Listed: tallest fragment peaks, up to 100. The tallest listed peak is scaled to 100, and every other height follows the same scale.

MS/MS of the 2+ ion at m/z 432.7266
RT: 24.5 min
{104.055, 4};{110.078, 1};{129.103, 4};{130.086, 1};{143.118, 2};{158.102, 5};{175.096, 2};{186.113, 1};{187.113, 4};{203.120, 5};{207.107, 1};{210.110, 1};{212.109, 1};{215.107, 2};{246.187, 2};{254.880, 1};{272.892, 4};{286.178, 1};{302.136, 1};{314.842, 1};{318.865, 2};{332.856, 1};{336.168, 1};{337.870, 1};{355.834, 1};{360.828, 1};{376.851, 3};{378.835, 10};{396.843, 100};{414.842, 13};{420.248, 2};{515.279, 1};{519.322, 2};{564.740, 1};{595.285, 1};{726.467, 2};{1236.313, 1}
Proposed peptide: MVDVSSVK
Estimated confidence: 0.90
Chemical formula: C36H65N9O13S | Monoisotopic mass: 863.4423 Da | Error: -4.2 ppm | Backbone bonds with an ion: 2 of 7 | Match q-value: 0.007 | Taxon: Corynebacterium glutamicum | Neutral mass: 863.439 Da
Ions assigned:
104.06 immonium M
129.10 y1-H2O
130.09 y1-NH3
203.12 a2
420.25 y4
519.32 y5

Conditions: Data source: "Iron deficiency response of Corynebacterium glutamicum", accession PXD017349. The sample was sourced from Corynebacterium glutamicum ATCC 13032. Conditions of this sample: strain: ATCC 13032; genotype: wild type; material: cells; medium: glucose minimal medium; time: late exponential phase; treatment: regular iron; dose: 36 µM iron. The sample was digested using trypsin. Data were collected on TripleTOF 6600.